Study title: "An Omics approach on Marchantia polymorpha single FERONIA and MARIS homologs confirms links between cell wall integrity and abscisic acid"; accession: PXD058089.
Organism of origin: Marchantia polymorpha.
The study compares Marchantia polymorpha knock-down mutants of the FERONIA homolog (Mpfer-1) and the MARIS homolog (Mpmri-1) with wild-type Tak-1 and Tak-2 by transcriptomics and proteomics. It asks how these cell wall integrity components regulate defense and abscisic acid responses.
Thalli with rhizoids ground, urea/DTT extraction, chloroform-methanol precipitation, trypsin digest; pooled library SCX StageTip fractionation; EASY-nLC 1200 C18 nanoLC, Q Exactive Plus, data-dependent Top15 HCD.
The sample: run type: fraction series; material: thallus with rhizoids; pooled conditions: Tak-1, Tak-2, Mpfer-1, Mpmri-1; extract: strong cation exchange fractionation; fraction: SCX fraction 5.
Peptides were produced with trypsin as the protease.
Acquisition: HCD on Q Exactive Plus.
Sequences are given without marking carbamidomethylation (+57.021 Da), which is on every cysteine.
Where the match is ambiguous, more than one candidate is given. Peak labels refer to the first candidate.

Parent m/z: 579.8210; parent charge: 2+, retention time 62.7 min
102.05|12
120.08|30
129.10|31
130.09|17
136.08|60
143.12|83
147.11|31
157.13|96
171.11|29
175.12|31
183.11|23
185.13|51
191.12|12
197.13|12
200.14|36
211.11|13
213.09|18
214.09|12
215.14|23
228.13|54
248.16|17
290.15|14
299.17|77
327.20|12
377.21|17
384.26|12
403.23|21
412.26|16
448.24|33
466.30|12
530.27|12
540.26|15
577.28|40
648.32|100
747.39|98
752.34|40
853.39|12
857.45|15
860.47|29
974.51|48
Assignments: imm. E (102.05), y1-H2O (129.10), y1-NH3 (130.09), internal-VA-CO (143.12), y1 (147.11), a2 (157.13), internal-VA (171.11), b2 (185.13), internal-LN-CO (200.14), internal-LN (228.13), b3 (299.17), internal-NLV (327.20), y3 (377.21), a4 (384.26), b4 (412.26), y4 (448.24), y5 (577.28), y6 (648.32), y7 (747.39), y8 (860.47), y9 (974.51)
Rank 1: ALNLVAEATEK
Confidence: 99%
PTMs: none | Chemical formula: C50H87N13O18 | Mass error: -1.5 ppm | Residues whose order the peaks leave open: A1-L2, T9-E10